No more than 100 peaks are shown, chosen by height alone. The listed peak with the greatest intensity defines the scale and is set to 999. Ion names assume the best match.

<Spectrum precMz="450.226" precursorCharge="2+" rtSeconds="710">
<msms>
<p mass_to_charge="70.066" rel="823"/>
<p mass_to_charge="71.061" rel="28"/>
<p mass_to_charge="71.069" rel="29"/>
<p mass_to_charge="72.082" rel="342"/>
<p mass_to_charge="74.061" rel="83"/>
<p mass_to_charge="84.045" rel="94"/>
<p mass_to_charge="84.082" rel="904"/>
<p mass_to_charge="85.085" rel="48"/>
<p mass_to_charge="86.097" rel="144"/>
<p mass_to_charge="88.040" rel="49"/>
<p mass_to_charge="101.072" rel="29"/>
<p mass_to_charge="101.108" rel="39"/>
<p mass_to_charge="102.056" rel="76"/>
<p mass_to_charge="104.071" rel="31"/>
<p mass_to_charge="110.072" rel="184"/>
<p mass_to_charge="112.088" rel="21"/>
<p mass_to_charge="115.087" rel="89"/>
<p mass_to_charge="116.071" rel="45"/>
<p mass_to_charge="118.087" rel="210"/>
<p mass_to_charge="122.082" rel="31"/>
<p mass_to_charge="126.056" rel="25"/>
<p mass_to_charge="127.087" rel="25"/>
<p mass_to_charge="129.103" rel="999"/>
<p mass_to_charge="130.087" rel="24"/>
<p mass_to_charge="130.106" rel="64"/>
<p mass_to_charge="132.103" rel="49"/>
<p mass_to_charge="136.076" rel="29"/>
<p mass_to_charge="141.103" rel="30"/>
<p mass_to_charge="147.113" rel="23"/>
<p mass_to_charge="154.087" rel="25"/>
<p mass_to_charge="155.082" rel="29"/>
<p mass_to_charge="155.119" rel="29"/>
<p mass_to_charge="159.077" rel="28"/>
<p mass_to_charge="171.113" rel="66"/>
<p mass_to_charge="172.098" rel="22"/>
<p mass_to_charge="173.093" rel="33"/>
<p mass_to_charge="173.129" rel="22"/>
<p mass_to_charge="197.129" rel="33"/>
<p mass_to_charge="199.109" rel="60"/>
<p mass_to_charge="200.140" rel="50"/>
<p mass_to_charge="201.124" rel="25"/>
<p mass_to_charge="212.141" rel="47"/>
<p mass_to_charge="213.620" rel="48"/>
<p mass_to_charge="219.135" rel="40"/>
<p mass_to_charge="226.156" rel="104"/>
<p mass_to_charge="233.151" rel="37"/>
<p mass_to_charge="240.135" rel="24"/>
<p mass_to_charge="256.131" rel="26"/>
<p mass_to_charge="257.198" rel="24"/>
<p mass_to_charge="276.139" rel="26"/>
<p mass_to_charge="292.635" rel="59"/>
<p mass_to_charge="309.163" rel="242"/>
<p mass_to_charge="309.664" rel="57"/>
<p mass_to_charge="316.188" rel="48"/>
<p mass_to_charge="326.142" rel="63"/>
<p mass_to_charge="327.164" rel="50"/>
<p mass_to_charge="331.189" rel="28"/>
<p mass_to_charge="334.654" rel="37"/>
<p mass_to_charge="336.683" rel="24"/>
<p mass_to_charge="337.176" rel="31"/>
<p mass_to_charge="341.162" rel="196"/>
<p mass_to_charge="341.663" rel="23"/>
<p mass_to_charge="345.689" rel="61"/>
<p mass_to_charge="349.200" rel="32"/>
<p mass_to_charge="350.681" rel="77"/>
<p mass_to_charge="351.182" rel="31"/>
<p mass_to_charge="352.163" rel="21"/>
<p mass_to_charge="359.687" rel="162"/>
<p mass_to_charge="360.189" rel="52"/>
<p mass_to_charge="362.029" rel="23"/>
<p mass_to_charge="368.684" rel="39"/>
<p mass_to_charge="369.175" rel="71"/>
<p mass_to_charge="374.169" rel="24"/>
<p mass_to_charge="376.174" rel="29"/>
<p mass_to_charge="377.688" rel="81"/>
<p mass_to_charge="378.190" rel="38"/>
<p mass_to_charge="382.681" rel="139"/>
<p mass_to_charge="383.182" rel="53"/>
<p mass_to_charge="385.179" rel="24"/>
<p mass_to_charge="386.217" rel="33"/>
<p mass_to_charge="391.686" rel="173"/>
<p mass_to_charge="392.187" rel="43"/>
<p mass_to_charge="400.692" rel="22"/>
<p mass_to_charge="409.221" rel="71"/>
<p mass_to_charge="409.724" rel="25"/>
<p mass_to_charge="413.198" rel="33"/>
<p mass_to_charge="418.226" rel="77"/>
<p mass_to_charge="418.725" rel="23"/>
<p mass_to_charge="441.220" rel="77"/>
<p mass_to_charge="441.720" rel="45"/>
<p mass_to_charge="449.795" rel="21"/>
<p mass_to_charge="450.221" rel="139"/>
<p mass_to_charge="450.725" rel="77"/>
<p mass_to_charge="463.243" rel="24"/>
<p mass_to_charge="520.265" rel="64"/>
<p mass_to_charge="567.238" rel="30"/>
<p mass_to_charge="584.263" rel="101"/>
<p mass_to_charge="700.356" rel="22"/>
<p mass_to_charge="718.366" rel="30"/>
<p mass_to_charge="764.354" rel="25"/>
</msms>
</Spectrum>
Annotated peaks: 70.066 imm. P; 71.069 imm. P iso1; 72.082 imm. V; 74.061 imm. T; 84.082 imm. K-NH3; 85.085 imm. K-NH3 iso1; 101.108 a1; 110.072 imm. H; 118.087 y1; 201.124 y2-H2O; 212.141 b2-CH4SO; 219.135 y2; 256.131 GPT internal; 276.139 b2; 292.635 b6²⁺; 316.188 y3; 341.162 b7²⁺; 341.663 b7²⁺ iso1; 349.200 b3-CH4SO; 382.681 b8-H2O²⁺; 383.182 b8-H2O²⁺ iso1; 391.686 b8²⁺; 392.187 b8²⁺ iso1; 413.198 b3; 418.226 parent-CH4SO²⁺; 418.725 parent-CH4SO²⁺ iso1; 441.220 parent-H2O²⁺; 441.720 parent-H2O²⁺ iso1; 463.243 b5-CH4SO; 520.265 b6-CH4SO; 567.238 b6-NH3; 584.263 b6; 718.366 b8-CH4SO; 764.354 b8-H2O
Leading candidate: KM(+15.99)HGGGPTV
Estimated confidence: firm, 99%
Mods: oxidation on M2; From protein: C-1-tetrahydrofolate synthase, cytoplasmic (MTHFD1, P11586); Neutral mass: 898.437 Da; Order not fixed by the main ion series: K1-M2

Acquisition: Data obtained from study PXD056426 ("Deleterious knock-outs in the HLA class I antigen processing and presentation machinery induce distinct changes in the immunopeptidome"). Sample: Homo sapiens. Sample details: strain: HAP1; material: cultured cells; extract: HLA class I immunopeptides (W6/32 immunoprecipitation). No digest: the peptides were measured without adding a protease. Instrument: Q Exactive HF; fragmentation: HCD.